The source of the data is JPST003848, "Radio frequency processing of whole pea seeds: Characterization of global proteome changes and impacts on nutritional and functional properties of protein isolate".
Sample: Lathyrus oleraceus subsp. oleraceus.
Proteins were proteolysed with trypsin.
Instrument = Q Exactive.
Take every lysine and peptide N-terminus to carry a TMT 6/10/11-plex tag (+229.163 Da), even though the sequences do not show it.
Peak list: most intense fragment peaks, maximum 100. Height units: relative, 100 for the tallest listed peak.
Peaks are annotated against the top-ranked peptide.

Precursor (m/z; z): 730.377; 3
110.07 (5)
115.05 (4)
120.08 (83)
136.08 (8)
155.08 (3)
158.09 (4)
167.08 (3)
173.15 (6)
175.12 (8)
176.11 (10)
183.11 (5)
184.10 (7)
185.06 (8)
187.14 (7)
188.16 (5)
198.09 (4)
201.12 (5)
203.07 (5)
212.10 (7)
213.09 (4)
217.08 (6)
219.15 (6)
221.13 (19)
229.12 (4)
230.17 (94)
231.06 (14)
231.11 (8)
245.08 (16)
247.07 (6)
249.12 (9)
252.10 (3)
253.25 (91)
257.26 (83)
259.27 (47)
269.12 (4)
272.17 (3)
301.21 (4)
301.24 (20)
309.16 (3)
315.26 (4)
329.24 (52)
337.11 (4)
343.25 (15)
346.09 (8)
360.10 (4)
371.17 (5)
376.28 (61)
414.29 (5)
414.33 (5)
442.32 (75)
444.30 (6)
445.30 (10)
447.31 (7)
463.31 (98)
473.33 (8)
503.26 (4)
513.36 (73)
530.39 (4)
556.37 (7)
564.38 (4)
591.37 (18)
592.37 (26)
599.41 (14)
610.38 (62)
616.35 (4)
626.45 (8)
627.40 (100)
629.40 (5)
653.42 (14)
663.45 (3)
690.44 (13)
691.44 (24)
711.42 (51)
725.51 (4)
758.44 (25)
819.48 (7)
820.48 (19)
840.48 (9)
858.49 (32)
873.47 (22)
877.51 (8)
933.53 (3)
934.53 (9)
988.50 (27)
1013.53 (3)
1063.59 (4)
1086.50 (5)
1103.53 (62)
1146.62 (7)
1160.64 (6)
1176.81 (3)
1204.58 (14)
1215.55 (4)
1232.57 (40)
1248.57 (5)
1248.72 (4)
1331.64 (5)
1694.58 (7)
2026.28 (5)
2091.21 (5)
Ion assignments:
ion	m/z
y1 +K	376.28
y2 +S	463.31
y3 +F	610.38
y4 +T	711.42
y5 +F	858.49
b1 +V	329.24
b2 +L	442.32
b3 +A	513.36
b4 +N	627.40
b5 +M	758.44
b6 +D	873.47
b7 +D	988.50
b8 +D	1103.53
b9 +E	1232.57
b10 +V	1331.64
y3-H2O	592.37
y5-H2O	840.48
b8-NH3	1086.50
a1	301.24
a2	414.33
a4	599.41
a9	1204.58
internal EV-CO	201.12
internal DD-CO	203.07
internal DE-CO	217.08
internal FT-CO	221.13
internal EV	229.12
internal DD	231.06
internal FT-H2O	231.11
internal DE	245.08
internal MD	247.07
internal FT	249.12
internal DDD	346.09
internal DDE	360.10
imm(F)	120.08
tag ion	230.17
Candidate peptides:
* VLANMDDDEVFTFSK (prob. 99%)
Species: Pisum sativum
Observed mass: 2188.109 Da
Order not shown by the fragments: none